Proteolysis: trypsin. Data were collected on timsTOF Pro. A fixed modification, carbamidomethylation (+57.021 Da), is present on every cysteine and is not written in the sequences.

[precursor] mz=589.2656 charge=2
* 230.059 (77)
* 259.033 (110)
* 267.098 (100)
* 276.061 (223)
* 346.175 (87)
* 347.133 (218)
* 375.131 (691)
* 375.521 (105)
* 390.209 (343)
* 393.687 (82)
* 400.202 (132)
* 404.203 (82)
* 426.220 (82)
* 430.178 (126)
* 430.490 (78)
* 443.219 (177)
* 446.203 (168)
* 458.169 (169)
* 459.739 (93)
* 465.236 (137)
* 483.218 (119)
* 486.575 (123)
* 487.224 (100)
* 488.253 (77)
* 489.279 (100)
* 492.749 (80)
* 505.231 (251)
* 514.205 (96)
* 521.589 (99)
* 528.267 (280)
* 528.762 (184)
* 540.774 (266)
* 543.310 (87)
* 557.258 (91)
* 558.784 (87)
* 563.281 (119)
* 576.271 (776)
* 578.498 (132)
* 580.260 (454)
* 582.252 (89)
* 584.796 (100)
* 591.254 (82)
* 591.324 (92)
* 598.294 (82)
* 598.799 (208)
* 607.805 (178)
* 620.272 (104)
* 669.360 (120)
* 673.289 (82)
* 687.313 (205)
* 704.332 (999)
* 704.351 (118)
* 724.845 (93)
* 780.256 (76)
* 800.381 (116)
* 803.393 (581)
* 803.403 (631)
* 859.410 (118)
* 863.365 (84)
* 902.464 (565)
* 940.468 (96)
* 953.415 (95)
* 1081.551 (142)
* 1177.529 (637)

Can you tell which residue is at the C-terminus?
Arginine (R).

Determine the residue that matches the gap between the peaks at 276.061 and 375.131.
Gap of 99.070 observed, consistent with residue mass 99.068 for valine (V).

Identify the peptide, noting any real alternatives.
CDVVQADGGTR
Probability correct: 0.99

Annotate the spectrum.
276.061 b2+, 347.133 a3+, 375.131 b3+, 390.209 y4+, 393.687 y8-NH3++, 443.219 y9-NH3++, 487.224 y5-H2O+, 505.231 y5+, 576.271 y6+, 580.260 precursor-H2O++, 673.289 b6+, 687.313 y7-NH3+, 704.332 y7+, 803.403 y8+, 902.464 y9+

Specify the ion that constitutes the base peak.
m/z 704.332 is y7+: the last 7 residues (QADGGTR), charge 1+.

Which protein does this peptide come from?
Ribonuclease PH (rph, B8GXP2), residues 116 to 126.

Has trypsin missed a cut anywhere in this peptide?
Missed sites: 0.